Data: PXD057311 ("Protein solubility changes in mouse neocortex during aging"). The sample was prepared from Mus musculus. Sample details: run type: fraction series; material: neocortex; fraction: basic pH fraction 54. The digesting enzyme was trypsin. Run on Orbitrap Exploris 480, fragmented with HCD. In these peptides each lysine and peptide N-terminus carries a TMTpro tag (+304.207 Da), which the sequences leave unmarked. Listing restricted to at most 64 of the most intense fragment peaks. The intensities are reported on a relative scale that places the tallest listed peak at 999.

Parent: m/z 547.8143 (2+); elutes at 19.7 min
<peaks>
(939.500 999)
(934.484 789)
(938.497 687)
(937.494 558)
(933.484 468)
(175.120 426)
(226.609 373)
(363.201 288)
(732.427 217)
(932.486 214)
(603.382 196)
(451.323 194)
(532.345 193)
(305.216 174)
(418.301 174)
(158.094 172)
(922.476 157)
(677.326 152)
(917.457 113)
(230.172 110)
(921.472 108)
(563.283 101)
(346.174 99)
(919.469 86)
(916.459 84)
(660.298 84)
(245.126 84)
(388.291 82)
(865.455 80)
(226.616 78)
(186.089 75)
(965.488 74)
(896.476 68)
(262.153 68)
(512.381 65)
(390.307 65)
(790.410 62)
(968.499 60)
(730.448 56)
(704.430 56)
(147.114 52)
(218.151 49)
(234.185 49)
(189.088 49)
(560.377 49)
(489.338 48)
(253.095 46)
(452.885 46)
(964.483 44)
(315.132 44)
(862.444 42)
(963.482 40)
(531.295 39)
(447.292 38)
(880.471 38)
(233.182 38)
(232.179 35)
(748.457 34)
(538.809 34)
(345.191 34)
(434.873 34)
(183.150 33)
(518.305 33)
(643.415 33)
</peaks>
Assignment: LNAETSR
Certainty: secure
Other candidates: none
Theoretical neutral mass: 1093.6052 Da
Explained intensity: 29%
Source protein: E3 ubiquitin-protein ligase DZIP3 (Dzip3, Q7TPV2)
Measured neutral mass: 1093.614 Da
Order taken from the database: none
Ions assigned: y1-NH3 = 158.094 | y1 = 175.120 | y2-NH3 = 245.126 | y2 = 262.153 | intact tag = 305.216 | int(NAE) = 315.132 | y3-H2O = 345.191 | y3-NH3 = 346.174 | y3 = 363.201 | a1 = 390.307 | b1 = 418.301 | b2 = 532.345 | p-H2O++ = 538.809 | y5 = 563.283 | b3 = 603.382 | y6-NH3 = 660.298 | y6 = 677.326 | a4 = 704.430 | b4 = 732.427